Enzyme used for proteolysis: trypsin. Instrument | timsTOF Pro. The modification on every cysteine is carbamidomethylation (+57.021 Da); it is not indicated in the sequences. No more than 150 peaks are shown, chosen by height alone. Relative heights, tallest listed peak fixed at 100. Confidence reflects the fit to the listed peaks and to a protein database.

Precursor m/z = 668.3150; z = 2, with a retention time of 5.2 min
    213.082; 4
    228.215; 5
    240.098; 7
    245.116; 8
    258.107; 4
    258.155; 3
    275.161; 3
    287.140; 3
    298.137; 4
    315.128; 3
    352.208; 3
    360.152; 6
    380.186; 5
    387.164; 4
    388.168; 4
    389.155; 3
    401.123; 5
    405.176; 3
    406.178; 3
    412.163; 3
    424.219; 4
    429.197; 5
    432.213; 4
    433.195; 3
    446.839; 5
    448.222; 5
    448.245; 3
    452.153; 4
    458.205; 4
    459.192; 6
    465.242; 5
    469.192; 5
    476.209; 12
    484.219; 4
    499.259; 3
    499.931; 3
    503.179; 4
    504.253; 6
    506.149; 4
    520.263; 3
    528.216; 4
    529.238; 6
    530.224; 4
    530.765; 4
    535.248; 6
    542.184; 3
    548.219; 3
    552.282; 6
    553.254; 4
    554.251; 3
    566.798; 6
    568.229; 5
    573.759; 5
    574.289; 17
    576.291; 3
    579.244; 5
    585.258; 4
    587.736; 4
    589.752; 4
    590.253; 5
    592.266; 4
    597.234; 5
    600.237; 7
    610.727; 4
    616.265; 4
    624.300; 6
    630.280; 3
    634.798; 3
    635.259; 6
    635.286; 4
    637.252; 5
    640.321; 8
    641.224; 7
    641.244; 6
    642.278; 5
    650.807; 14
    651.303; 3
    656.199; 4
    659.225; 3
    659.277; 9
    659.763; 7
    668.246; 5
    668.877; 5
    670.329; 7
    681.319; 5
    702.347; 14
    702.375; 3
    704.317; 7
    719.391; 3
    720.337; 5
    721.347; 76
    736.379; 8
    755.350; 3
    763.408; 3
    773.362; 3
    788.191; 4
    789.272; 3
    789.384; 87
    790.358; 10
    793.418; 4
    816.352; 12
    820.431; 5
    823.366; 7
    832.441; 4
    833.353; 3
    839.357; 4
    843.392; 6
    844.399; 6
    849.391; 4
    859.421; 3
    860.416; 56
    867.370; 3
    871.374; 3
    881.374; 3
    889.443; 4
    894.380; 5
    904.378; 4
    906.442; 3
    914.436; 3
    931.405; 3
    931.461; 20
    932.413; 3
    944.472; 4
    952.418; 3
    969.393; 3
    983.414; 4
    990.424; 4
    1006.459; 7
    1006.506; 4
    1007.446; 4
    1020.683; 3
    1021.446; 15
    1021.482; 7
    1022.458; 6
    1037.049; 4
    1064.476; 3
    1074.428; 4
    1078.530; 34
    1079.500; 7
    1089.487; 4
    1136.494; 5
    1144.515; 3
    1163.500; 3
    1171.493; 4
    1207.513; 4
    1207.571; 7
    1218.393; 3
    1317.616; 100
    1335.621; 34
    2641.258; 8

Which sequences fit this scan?
1) QEFAASQAAADAR (confidence 99%)

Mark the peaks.
| m/z | ion |
|---|---|
| 789.384 | y8 |
| 860.416 | y9 |
| 1078.530 | y11 |
| 1335.621 | precursor |
| 931.461 | y10 |
| 574.289 | y6 |
| 702.347 | y7 |
| 476.209 | b4 |
| 816.352 | b8-NH3 |
| 1207.571 | y12 |
| 240.098 | b2-H2O |
| 459.192 | b4-NH3 |
| 529.238 | b5-H2O |
| 843.392 | y9-NH3 |
| 844.399 | y9-NH3 isotope |
| 258.107 | b2 |
| 458.205 | b4-H2O |
| 616.265 | b6-H2O |
| 530.224 | b5-NH3 |
| 530.765 | y11-H2O++ |
| 432.213 | y4 |
| 387.164 | b3-H2O |
| 914.436 | y10-NH3 |
| 405.176 | b3 |

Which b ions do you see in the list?
b2, b3 and b4.

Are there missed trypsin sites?
No, none.

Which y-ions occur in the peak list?
y4, y6, y7, y8, y9, y10, y11 and y12.

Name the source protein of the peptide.
Mitochondrial import inner membrane translocase subunit TIM16 (Pam16, Q9CQV1), residues 26 to 38.